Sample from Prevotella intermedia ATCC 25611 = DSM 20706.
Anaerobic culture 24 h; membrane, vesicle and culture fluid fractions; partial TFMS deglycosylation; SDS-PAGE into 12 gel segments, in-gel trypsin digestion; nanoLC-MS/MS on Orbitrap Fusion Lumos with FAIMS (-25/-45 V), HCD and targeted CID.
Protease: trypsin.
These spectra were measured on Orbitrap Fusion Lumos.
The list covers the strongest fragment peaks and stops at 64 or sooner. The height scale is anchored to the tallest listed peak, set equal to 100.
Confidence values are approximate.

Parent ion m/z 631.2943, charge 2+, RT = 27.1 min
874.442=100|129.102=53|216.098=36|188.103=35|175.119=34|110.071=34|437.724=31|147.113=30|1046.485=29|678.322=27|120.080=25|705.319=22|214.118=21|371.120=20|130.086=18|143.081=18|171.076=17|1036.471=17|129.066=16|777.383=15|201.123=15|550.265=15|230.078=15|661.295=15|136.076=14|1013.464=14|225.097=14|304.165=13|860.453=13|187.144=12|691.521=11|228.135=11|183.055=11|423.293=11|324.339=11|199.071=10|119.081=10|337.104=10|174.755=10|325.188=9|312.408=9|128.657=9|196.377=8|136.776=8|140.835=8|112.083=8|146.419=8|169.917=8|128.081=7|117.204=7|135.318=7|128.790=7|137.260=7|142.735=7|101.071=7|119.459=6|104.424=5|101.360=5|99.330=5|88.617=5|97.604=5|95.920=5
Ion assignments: 147.113 y1 +K | 550.265 y5 | 678.322 y6 +Q | 777.383 y7 +V | 874.442 y8 +P | 437.724 y8^2 | 1046.485 y10 +GD | 216.098 b2 +NT | 129.102 y1-H2O | 130.086 y1-NH3 | 661.295 y6-NH3 | 199.071 b2-NH3 | 371.120 b4-NH3 | 188.103 a2 | 325.188 int PVQ | 101.071 imm Q
Assignment: NTGDPVQW[Dioxidation]GAGK
Confidence: strong
Chemical formula: C53H80N16O20
Calculated mass: 1260.5735 Da
Bond coverage: 6 of 11
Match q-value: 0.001
Measured neutral mass: 1260.574 Da